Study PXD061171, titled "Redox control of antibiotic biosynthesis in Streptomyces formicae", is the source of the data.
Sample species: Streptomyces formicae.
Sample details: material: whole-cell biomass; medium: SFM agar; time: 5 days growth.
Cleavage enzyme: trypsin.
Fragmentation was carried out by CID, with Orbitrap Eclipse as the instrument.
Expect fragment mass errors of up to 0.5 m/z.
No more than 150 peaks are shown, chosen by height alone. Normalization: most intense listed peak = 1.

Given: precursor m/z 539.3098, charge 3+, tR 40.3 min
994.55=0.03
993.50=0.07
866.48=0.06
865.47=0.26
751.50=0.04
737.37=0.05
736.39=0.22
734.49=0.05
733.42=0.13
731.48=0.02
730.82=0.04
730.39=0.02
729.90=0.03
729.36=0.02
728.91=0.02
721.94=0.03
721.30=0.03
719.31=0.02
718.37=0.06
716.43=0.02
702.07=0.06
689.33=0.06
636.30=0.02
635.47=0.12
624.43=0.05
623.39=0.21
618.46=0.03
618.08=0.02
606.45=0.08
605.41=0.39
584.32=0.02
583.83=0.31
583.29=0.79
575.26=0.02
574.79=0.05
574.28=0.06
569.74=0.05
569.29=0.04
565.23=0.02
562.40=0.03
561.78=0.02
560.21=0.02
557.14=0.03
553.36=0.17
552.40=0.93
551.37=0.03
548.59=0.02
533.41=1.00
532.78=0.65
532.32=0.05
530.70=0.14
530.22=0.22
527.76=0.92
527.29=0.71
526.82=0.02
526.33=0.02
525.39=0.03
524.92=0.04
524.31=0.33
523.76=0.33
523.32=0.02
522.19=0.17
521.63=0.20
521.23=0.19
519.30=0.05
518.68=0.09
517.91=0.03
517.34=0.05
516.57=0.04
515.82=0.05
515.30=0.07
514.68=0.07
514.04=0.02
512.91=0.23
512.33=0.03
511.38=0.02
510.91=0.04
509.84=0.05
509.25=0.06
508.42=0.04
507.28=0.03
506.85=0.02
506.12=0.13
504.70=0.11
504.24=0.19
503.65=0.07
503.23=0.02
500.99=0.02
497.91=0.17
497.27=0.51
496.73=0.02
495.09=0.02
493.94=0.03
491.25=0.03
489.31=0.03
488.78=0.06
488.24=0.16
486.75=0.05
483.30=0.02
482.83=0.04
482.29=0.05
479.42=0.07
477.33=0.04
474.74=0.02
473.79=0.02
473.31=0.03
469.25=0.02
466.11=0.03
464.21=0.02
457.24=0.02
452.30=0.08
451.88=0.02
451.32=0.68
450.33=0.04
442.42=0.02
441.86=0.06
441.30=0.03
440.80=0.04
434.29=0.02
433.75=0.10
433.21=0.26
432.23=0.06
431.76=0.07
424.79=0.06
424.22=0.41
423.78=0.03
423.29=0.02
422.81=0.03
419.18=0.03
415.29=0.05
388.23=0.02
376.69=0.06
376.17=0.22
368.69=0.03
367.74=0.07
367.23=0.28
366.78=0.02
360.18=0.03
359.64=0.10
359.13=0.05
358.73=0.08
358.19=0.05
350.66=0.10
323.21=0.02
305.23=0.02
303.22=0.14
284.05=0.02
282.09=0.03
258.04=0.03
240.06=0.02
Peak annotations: 451.32 y1 +K[TMTpro], 552.40 y2 +T, 623.39 y3 +A, 751.50 y4 +Q, 376.17 b1 +[TMTpro]-A, 477.33 b2 +T, 635.47 b4 +GT, 736.39 b5 +T, 865.47 b6 +E, 993.50 b7 +Q, 497.27 b7²⁺, 532.78 b8²⁺ +A, 583.29 b9²⁺ +T, 605.41 y3-H2O, 733.42 y4-H2O, 424.22 b6-H2O²⁺, 488.24 b7-H2O²⁺, 523.76 b8-H2O²⁺, 433.21 b6²⁺ or y1-H2O, 553.36 y2 M+1, 606.45 y3-H2O M+1, 624.43 y3 M+1, 636.30 b4 M+1, 734.49 y4-H2O M+1, 737.37 b5 M+1, 866.48 b6 M+1, 994.55 b7 M+1
Call: [TMTpro]-ATGTTEQATK[TMTpro]
Confidence: confident, 99%
Elemental formula: C56[13C]14H120N14[15N]4O24 | Precursor error: +0.1 ppm | Explained intensity: 42% | Source protein: Ferric hydroxamate ABC transporter, periplasmic substrate binding protein FhuD (KY5_0692c, A0A291Q1U5) | Species: Streptomyces formicae | Measured neutral mass: 1614.908 Da | Order not fixed by the main ion series: G3-T4